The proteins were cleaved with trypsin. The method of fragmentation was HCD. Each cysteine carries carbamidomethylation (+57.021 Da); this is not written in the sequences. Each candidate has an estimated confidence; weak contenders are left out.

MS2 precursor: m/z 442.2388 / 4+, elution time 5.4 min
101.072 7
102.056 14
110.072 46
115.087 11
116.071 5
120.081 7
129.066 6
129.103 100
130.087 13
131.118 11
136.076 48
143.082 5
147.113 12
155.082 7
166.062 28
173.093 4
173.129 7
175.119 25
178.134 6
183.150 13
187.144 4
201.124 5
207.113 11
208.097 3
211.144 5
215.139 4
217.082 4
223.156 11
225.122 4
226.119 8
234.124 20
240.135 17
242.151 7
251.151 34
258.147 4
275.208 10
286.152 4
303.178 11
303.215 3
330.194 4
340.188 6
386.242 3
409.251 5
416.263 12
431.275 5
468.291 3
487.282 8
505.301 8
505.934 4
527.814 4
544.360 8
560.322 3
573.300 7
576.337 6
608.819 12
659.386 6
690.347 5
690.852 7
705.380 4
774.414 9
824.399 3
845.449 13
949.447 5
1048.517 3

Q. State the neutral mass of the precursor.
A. (m/z − 1.00728) × 4 = 1764.926 Da.

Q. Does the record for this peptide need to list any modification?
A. None.

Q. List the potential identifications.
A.
  IHPLEKVDEEATEKK (prob. 99%)

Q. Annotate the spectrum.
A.
- 129.10: y1-H2O
- 110.07: imm. H
- 251.15: b2
- 102.06: imm. E
- 130.09: y1-NH3
- 147.11: y1
- 223.16: a2
- 275.21: y2
- 505.30: y4
- 576.34: y5
- 340.19: int(PLE)
- 409.25: b7++
- 949.45: y8
- 705.38: y6
- 330.19: b3-H2O
- 505.93: y13+++
- 1048.52: y9
- 386.24: y3-H2O

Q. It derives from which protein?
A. Tyrosine-protein kinase BAZ1B (BAZ1B, Q9UIG0), residues 137 to 151.

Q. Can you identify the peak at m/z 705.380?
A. m/z 705.380 represents y6, namely the last 6 residues (EATEKK), charge 1+.